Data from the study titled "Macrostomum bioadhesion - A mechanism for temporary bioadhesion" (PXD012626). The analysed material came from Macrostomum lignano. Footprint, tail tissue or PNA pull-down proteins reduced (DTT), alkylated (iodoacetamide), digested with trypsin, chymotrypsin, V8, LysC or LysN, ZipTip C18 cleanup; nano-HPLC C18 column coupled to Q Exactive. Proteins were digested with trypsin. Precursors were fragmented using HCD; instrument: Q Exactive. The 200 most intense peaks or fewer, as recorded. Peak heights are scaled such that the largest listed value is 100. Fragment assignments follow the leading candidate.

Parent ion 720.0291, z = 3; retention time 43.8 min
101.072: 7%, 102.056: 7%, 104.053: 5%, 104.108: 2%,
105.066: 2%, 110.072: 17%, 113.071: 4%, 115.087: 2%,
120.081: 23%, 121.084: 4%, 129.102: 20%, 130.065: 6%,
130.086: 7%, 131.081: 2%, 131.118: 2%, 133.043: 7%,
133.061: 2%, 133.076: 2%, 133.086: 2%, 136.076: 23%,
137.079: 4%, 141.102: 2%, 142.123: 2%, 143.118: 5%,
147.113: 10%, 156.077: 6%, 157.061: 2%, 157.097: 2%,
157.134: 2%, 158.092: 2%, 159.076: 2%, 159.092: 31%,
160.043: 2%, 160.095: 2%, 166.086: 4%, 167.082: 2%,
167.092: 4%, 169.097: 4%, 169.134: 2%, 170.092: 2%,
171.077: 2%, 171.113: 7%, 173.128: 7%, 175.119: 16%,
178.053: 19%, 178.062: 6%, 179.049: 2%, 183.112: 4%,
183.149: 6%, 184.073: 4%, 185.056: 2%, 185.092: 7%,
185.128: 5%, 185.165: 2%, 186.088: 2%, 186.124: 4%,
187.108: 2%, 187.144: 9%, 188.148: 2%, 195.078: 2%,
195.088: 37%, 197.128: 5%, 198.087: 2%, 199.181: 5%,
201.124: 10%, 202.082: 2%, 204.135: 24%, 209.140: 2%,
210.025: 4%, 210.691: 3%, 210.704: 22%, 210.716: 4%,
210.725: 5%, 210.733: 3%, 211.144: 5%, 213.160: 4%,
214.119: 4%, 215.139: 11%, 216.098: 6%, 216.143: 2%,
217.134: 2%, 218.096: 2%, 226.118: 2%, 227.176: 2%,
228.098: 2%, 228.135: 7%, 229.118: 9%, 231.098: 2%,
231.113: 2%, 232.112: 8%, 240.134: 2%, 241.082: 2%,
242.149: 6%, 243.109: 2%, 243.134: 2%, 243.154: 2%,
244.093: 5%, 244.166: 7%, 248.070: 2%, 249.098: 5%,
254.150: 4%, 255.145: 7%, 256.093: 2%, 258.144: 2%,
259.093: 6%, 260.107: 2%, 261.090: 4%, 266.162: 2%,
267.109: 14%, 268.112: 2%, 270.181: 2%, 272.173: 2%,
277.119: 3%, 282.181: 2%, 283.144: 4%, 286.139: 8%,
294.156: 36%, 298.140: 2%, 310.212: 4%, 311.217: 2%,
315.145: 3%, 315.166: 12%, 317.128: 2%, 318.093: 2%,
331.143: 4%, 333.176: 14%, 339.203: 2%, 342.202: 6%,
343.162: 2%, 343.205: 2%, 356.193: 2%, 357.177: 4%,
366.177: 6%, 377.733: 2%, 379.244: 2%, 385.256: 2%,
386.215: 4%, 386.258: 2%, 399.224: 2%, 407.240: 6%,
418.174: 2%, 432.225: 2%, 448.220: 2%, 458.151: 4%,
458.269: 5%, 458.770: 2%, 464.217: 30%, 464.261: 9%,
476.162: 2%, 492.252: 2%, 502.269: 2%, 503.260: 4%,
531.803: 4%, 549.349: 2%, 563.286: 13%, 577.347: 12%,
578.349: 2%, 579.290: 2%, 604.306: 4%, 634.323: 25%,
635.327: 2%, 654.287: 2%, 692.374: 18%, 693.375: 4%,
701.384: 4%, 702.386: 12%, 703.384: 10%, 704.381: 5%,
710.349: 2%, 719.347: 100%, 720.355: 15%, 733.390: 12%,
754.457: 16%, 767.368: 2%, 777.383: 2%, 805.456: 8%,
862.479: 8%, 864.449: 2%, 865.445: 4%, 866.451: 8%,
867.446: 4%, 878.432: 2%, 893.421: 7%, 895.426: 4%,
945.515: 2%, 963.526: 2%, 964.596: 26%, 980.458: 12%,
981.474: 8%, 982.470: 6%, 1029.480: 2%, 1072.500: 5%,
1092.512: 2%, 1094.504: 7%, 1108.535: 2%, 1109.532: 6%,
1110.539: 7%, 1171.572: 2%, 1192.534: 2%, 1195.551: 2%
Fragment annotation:
147.11  y1
204.14  y2
333.18  y3
167.09  y3^2
464.22  y4
563.29  y5
634.32  y6
733.39  y7
893.42  y8
980.46  y9
1094.50  y10
1195.55  y11
195.09  b2
294.16  b3
407.24  b4
464.26  b5
577.35  b6
692.37  b7
805.46  b8
862.48  b9
963.53  b10
129.10  y1-H2O
130.09  y1-NH3
186.12  y2-H2O
187.11  y2-NH3
315.17  y3-H2O
945.52  b10-H2O
266.16  a3
379.24  a4
549.35  a6
270.18  internal VIG
286.14  internal GID
331.14  internal C(+57.02)VA
342.20  internal IDL
399.22  internal IGID
418.17  internal SC(+57.02)VA
102.06  immonium E
104.05  immonium M
110.07  immonium H
133.04  immonium C(cam)
343.21  internal IDL 13C
578.35  b6 13C
635.33  y6 13C
693.38  b7 13C
Peptide call: GHVIGIDLGTTNSC(+57.02)VAVMEGK
Match probability: 0.99
Share of listed intensity explained: 34%
Bonds covered: 19 of 20
Precursor neutral mass: 2157.065 Da
Order not fixed by the main ion series: G1-H2